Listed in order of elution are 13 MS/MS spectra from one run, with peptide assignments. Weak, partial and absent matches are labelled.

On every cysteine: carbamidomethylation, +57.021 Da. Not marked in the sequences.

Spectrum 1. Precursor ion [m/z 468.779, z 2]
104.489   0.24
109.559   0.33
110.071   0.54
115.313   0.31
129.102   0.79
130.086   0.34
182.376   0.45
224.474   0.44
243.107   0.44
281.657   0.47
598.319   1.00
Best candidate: KPLPPEQK
Match probability: 60%
Other candidates: none
Assigned peaks:
y5: 598.32
y1-H2O: 129.10
y1-NH3: 130.09

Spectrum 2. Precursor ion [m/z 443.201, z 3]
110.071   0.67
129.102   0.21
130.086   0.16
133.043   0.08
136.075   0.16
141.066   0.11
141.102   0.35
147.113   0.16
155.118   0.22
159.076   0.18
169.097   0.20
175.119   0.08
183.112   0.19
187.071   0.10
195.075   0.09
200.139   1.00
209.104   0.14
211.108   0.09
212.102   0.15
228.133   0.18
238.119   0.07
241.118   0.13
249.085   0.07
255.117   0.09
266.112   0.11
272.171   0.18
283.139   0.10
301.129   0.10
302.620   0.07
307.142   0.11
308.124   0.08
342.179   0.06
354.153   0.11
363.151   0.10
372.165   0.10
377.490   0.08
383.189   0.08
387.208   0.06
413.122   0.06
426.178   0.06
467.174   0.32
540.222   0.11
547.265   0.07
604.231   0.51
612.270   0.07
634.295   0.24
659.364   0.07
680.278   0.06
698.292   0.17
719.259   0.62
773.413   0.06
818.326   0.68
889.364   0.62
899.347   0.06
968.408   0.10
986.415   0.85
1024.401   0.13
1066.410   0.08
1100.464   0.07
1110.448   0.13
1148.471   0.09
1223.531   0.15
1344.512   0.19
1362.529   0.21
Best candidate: NINPAVDHCCK
Match probability: 99%
Other candidates: none
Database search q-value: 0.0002
Assigned peaks:
a2: 200.14
y8: 986.42
y6: 818.33
immonium H: 110.07
y7: 889.36
y5: 719.26
y4: 604.23
PA-CO internal: 141.10
y3: 467.17
y1-H2O: 129.10
PA internal: 169.10
b2: 228.13
y1-NH3: 130.09
y1: 147.11
NP internal: 212.10
y2: 307.14
y8-H2O: 968.41
NPA internal: 283.14
b2-NH3: 211.11
PAVD internal: 383.19
immonium C(cam): 133.04
y9: 1100.46
y4^2: 302.62
PAVDHC internal: 680.28
DHC internal: 413.12
b3: 342.18

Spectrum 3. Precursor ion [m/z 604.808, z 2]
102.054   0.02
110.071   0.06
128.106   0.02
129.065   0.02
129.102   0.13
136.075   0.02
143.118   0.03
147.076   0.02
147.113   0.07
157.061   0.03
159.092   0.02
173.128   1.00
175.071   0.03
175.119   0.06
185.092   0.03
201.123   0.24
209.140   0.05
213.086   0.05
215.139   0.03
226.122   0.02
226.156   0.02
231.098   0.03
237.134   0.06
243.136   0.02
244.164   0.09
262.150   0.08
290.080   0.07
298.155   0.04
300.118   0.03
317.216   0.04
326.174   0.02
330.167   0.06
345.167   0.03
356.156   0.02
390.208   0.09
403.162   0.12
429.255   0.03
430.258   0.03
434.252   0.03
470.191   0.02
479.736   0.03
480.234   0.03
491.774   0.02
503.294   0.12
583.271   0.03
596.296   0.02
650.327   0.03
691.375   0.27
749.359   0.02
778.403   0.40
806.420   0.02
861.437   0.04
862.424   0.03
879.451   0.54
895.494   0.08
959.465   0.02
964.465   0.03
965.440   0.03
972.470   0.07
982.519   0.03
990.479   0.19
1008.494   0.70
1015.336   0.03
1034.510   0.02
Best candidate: SIETSSTLQSR
Match probability: 99%
Other candidates: none
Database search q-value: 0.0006
Assigned peaks:
a2: 173.13
y9: 1008.49
y8: 879.45
y7: 778.40
y6: 691.38
b2: 201.12
y9-H2O: 990.48
y4: 503.29
y3: 390.21
y2: 262.15
y1: 175.12
b3: 330.17
ET-H2O internal: 213.09
y8-H2O: 861.44
SS internal: 175.07
y8-NH3: 862.42
ET internal: 231.10
SS-H2O internal: 157.06
TL internal: 215.14
SS-CO internal: 147.08
b10: 1034.51
IE internal: 243.14
immonium E: 102.05
p-NH3^2: 596.30

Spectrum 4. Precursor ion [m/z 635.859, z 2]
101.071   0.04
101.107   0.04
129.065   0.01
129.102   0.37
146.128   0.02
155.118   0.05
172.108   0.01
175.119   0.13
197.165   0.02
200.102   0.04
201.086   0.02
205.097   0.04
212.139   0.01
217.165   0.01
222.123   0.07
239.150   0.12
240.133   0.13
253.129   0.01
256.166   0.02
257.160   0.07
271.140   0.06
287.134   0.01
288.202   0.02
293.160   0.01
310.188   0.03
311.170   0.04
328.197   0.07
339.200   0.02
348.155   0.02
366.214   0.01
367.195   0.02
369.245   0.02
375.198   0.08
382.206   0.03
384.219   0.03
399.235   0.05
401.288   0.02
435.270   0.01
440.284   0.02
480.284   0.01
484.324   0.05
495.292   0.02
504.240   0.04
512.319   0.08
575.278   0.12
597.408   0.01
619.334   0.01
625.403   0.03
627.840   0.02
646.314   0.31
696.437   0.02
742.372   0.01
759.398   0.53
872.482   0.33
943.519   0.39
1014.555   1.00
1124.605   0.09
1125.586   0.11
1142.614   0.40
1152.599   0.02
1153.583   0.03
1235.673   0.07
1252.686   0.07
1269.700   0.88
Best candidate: KKTPGLAEQNGK
Match probability: 65%
Other candidates: AKGAAVELDLQR, probability 10%
More than one peptide fits the precursor and some of the fragments.
Assigned peaks for the leading candidate:
y7: 759.40
y11: 1142.61
y1-H2O: 129.10
y6: 646.31
y5: 575.28
y11-NH3: 1125.59
b11: 1124.61
b5: 512.32
a5: 484.32
immonium Q: 101.07
a1: 101.11
b6: 625.40
b5-NH3: 495.29
PGLA internal: 339.20
b7: 696.44
a6: 597.41
y7-NH3: 742.37

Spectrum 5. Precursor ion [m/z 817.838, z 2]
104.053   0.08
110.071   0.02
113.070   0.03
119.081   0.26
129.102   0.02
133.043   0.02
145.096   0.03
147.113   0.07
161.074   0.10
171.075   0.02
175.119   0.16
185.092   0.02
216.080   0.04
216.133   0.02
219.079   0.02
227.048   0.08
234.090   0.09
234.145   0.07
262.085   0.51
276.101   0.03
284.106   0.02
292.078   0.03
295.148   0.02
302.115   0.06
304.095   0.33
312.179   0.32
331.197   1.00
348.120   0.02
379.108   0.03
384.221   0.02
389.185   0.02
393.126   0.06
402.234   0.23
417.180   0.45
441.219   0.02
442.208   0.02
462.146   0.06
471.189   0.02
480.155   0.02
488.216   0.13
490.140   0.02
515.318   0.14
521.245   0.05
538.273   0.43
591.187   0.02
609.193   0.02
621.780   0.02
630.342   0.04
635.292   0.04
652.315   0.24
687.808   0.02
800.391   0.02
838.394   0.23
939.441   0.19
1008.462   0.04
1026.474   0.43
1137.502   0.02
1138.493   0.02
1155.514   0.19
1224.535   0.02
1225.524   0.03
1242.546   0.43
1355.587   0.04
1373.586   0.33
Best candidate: TCMSESTWNPEHR
Match probability: 99%
Other candidates: none
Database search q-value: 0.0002
Assigned peaks:
b2: 262.09
y10: 1242.55
y4: 538.27
y8: 1026.47
y11: 1373.59
y2: 312.18
y5: 652.32
y6: 838.39
y9: 1155.51
y7: 939.44
y1: 175.12
a2: 234.09
immonium M: 104.05
b3: 393.13
b4-H2O: 462.15
y4-NH3: 521.25
y11-H2O: 1355.59
y5-NH3: 635.29
y8-H2O: 1008.46
CMS internal: 379.11
CM internal: 292.08
y10-NH3: 1225.52
y9-NH3: 1138.49
y10-H2O: 1224.54
b4: 480.16
y2-NH3: 295.15
y9-H2O: 1137.50
immonium C(cam): 133.04
MSE internal: 348.12
MS internal: 219.08
immonium H: 110.07
b5: 609.19
y10^2: 621.78
y3: 441.22
b5-H2O: 591.19

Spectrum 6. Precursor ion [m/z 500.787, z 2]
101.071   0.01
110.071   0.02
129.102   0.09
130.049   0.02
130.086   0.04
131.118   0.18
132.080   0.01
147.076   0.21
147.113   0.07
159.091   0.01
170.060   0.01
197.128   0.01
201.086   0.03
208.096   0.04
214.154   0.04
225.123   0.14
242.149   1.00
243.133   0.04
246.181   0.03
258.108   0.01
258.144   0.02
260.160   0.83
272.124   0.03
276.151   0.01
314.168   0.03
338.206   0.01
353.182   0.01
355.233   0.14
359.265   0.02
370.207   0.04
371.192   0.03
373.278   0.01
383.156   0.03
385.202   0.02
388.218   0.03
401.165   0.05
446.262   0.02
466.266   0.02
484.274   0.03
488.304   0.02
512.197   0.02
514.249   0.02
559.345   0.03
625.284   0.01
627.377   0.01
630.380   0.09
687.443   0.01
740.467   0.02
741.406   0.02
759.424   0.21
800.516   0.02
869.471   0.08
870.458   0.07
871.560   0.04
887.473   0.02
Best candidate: LQEAAEIVK
Match probability: 99%
Other candidates: none
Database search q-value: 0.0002
Assigned peaks:
b2: 242.15
y7: 759.42
b2-NH3: 225.12
y6: 630.38
y1-H2O: 129.10
y8-H2O: 869.47
y1: 147.11
y8-NH3: 870.46
EAAE internal: 401.17
y1-NH3: 130.09
EI internal: 243.13
a2: 214.15
b3: 371.19
y2: 246.18
y5: 559.35
AEI internal: 314.17
EAA internal: 272.12
EA internal: 201.09
y7-H2O: 741.41
y3: 359.27
y4: 488.30
QE internal: 258.11
b3-H2O: 353.18
immonium Q: 101.07
b6-NH3: 625.28

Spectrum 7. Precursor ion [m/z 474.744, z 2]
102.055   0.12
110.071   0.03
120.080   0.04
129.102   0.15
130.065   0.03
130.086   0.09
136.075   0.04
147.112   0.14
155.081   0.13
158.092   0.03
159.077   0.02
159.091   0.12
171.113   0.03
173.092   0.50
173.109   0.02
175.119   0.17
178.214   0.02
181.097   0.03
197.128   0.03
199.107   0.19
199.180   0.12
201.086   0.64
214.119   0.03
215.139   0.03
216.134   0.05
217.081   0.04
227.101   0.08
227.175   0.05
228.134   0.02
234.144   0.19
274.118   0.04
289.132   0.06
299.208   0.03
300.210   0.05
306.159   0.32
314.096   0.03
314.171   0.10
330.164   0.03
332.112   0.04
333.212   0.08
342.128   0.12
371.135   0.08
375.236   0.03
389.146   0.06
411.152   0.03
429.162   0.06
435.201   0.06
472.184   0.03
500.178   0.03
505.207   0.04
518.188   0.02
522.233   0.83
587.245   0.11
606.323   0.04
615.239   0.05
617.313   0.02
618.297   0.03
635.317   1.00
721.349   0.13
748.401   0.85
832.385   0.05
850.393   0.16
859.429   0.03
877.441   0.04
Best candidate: AEILSEMR
Match probability: 99%
Other candidates: none
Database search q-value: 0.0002
Assigned peaks:
y5: 635.32
y6: 748.40
y4: 522.23
b2: 201.09
a2: 173.09
y2: 306.16
y1: 175.12
IL-CO internal: 199.18
immonium E: 102.06
b3: 314.17
y2-NH3: 289.13
y3: 435.20
IL internal: 227.18
SE internal: 217.08
y7: 877.44
y4-NH3: 505.21
y1-NH3: 158.09
LSE internal: 330.16
y7-H2O: 859.43

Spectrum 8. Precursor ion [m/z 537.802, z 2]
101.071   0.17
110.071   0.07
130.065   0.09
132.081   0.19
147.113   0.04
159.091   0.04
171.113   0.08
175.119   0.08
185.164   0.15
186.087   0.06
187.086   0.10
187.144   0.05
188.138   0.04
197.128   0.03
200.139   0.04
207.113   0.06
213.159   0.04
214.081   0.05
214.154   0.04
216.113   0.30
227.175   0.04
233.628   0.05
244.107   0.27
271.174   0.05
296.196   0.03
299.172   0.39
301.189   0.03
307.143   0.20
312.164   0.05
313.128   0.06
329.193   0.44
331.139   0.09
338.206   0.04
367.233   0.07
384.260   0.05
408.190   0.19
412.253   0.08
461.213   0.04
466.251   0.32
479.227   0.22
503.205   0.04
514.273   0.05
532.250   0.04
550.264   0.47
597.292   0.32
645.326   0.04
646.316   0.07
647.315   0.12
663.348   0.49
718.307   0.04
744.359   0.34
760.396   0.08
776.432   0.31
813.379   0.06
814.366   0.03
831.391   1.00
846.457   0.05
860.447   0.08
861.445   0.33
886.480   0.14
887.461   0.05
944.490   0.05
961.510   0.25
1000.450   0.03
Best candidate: LGQLLAATCK
Match probability: 99%
Other candidates: none
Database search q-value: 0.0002
Assigned peaks:
y6: 663.35
y5: 550.26
b3: 299.17
y7: 776.43
y9: 961.51
y4: 479.23
y2: 307.14
y3: 408.19
immonium Q: 101.07
y8-H2O: 886.48
b2: 171.11
b4: 412.25
y6-NH3: 646.32
a4: 384.26
a3: 271.17
y9-NH3: 944.49
y8-NH3: 887.46
y1: 147.11
y5-H2O: 532.25
y4-H2O: 461.21
Further peaks fit a co-eluting peptide: GWSFMHPGR, 2+, precursor 537.75. Ions: y1 175.12, b2 244.11, y3 329.19, b3 331.14, y4 466.25, y5 597.29, y6 744.36, y7 831.39

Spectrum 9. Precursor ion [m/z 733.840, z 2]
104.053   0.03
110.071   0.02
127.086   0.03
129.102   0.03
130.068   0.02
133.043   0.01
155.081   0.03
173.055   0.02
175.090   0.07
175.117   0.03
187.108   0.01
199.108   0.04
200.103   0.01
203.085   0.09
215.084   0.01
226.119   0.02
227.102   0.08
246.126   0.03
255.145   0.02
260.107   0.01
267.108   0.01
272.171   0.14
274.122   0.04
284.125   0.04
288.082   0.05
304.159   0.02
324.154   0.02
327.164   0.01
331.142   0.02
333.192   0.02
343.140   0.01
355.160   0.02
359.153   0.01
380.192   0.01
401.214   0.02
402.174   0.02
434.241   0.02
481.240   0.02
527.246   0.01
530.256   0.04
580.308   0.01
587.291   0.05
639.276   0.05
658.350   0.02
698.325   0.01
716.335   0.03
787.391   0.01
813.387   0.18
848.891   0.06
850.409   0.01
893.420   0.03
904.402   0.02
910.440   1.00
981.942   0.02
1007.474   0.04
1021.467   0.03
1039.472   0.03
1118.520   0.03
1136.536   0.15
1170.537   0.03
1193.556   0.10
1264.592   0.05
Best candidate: MAAGPEPPEWEPR
Match probability: 99%
Other candidates: none
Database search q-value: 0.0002
Assigned peaks:
y7: 910.44
y6: 813.39
y9: 1136.54
y2: 272.17
y10: 1193.56
b2: 203.09
PE internal: 227.10
a2: 175.09
y4: 587.29
y11: 1264.59
PPEWE internal: 639.28
b3: 274.12
GPE internal: 284.13
PE-CO internal: 199.11
y8-H2O: 1021.47
y5: 716.34
immonium M: 104.05
y7-NH3: 893.42
a3: 246.13
GP-CO internal: 127.09
y1: 175.12
GP internal: 155.08
y9-H2O: 1118.52
AGP internal: 226.12
PEP internal: 324.15
AGPE internal: 355.16
y2-NH3: 255.15
y3: 401.21
b4: 331.14
AAG internal: 200.10
y5-H2O: 698.33

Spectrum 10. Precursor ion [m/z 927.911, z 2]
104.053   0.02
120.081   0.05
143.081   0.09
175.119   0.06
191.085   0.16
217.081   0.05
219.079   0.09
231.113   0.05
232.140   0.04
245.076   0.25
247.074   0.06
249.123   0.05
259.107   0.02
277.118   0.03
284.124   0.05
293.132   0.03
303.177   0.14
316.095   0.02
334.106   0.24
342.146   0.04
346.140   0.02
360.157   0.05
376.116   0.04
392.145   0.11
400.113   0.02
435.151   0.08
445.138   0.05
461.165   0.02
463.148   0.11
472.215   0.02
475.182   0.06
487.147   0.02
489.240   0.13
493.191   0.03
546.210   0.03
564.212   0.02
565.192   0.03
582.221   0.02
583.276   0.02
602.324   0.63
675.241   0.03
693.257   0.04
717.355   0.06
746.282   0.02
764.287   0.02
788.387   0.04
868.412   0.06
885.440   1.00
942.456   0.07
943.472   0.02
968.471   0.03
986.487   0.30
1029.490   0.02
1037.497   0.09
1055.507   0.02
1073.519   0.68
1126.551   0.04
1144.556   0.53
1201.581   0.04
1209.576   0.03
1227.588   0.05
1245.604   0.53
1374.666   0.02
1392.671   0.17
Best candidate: SMDEFTASTPADLGEAGR
Match probability: 99%
Other candidates: none
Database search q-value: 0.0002
Assigned peaks:
y9: 885.44
y11: 1073.52
y6: 602.32
y13: 1245.60
y12: 1144.56
y10: 986.49
DE internal: 245.08
b3: 334.11
y14: 1392.67
a2: 191.09
y3: 303.18
y5: 489.24
DEF internal: 392.15
b4: 463.15
b2: 219.08
a4: 435.15
y9-NH3: 868.41
y7: 717.36
MD internal: 247.07
y1: 175.12
immonium F: 120.08
FT internal: 249.12
b4-H2O: 445.14
y13-H2O: 1227.59
PAD internal: 284.12
FT-H2O internal: 231.11
DE-CO internal: 217.08
MDE internal: 376.12
y2: 232.14
y12-H2O: 1126.55
y8: 788.39
b6-H2O: 693.26
EF internal: 277.12
y10-H2O: 968.47
DEFT internal: 493.19
immonium M: 104.05
b3-H2O: 316.10
b7-H2O: 764.29
y14-H2O: 1374.67
EF-H2O internal: 259.11
y11-H2O: 1055.51
y5-NH3: 472.22

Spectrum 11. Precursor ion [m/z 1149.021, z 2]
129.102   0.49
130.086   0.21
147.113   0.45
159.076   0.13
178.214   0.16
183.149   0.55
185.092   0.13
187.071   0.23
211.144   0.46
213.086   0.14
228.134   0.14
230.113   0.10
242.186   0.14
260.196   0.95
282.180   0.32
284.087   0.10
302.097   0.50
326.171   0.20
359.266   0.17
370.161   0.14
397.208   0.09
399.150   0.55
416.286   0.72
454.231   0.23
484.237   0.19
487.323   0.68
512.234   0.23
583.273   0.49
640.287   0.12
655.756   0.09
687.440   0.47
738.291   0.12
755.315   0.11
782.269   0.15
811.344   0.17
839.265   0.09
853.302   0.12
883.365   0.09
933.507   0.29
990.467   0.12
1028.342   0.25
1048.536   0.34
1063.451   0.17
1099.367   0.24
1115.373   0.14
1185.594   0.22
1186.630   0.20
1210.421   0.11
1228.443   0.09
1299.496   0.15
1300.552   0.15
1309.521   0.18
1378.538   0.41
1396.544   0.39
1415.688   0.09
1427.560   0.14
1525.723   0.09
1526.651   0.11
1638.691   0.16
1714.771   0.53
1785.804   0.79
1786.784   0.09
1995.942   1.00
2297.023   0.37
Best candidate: GEDPLAGDQNDHDMDSIAGVLK
Match probability: 99%
Other candidates: none
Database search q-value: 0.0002
Assigned peaks:
y19: 1995.94
y2: 260.20
y17: 1785.80
y4: 416.29
y5: 487.32
PL-CO internal: 183.15
b4: 399.15
y16: 1714.77
b3: 302.10
y1-H2O: 129.10
b6: 583.27
y7: 687.44
PL internal: 211.14
y1: 147.11
p: 2297.02
y10: 1048.54
PLA internal: 282.18
y9: 933.51
b5: 512.23
PLAGD internal: 454.23
b2: 187.07
y11: 1185.59
y1-NH3: 130.09
DPL internal: 326.17
a5: 484.24
y3: 359.27
y2-H2O: 242.19
AGV internal: 228.13
DP internal: 213.09
a2: 159.08
DP-CO internal: 185.09
b7: 640.29
b8: 755.32
b3-H2O: 284.09
DPLA internal: 397.21

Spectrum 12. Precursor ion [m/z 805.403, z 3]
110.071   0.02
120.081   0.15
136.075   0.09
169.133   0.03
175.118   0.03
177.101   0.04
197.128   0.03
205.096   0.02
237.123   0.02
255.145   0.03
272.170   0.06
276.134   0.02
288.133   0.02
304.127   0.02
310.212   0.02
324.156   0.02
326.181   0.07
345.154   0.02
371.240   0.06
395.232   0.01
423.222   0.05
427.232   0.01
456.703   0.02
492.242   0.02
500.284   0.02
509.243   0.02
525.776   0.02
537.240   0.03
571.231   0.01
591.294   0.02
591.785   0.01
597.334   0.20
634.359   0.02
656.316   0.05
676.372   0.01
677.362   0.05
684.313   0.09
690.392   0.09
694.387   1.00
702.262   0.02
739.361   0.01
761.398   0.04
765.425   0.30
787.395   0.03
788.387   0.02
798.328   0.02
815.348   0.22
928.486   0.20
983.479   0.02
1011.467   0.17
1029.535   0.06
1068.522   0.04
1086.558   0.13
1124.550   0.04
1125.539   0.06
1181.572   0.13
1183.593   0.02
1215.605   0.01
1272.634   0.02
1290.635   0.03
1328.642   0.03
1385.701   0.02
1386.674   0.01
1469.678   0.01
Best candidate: LNDGHFMPVLGFGTYAPPEVPR
Match probability: 99%
Other candidates: none
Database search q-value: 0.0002
Assigned peaks:
y6: 694.39
y7: 765.43
b7: 815.35
y5: 597.33
y8: 928.49
b9: 1011.47
immonium F: 120.08
y10: 1086.56
b11: 1181.57
b6: 684.31
immonium Y: 136.08
y3: 371.24
y2: 272.17
y9: 1029.54
PPEV internal: 423.22
y6-NH3: 677.36
b12-NH3^2: 656.32
b10: 1124.55
GF-CO internal: 177.10
y2-NH3: 255.15
PV-CO internal: 169.13
b5: 537.24
y1: 175.12
b12: 1328.64
y12: 1290.64
PV internal: 197.13
y4: 500.28
GF internal: 205.10
PPE internal: 324.16
b11^2: 591.29
y12-H2O: 1272.63
a9: 983.48
b7-NH3: 798.33
a5: 509.24
PVL internal: 310.21
immonium H: 110.07
b8^2: 456.70
y13-H2O: 1385.70
b14-NH3: 1469.68
y11-H2O: 1215.61
y6-H2O: 676.37

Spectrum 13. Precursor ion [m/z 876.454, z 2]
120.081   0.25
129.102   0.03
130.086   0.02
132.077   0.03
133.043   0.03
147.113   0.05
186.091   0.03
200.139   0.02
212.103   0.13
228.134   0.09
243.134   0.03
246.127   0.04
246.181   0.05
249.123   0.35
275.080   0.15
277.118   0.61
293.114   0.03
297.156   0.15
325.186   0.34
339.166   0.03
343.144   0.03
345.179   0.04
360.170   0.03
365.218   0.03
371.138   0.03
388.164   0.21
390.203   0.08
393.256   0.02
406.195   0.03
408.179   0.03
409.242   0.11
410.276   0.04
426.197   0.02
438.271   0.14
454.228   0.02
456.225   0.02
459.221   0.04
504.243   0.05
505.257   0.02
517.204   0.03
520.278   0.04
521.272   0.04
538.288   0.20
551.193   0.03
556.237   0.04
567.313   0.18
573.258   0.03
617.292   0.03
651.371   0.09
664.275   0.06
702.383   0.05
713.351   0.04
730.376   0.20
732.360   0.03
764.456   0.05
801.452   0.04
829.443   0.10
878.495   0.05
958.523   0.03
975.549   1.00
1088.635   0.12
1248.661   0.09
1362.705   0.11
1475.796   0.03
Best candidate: FEINCIPNLIEYVK
Match probability: 99%
Other candidates: none
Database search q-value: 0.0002
Assigned peaks:
y8: 975.55
b2: 277.12
a2: 249.12
IPN internal: 325.19
immonium F: 120.08
INC internal: 388.16
PNLIEY internal: 730.38
y4: 538.29
PNLIE internal: 567.31
NC internal: 275.08
IPNL internal: 438.27
PN internal: 212.10
y9: 1088.64
y11: 1362.71
y3: 409.24
y10: 1248.66
y5: 651.37
IN internal: 228.13
b3: 390.20
b5: 664.28
y1: 147.11
y2: 246.18
b4: 504.24
y6: 764.46
y7: 878.50
y4-H2O: 520.28
EY internal: 293.11
immonium C(cam): 133.04
y12: 1475.80
IEY internal: 406.20
y8-NH3: 958.52
EI internal: 243.13
EINC internal: 517.20
y1-H2O: 129.10
IN-CO internal: 200.14
y1-NH3: 130.09

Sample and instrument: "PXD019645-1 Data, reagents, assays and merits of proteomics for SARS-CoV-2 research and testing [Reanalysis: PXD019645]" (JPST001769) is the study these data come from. Digestion was done with trypsin. Tandem mass spectra were obtained on Orbitrap Fusion Lumos.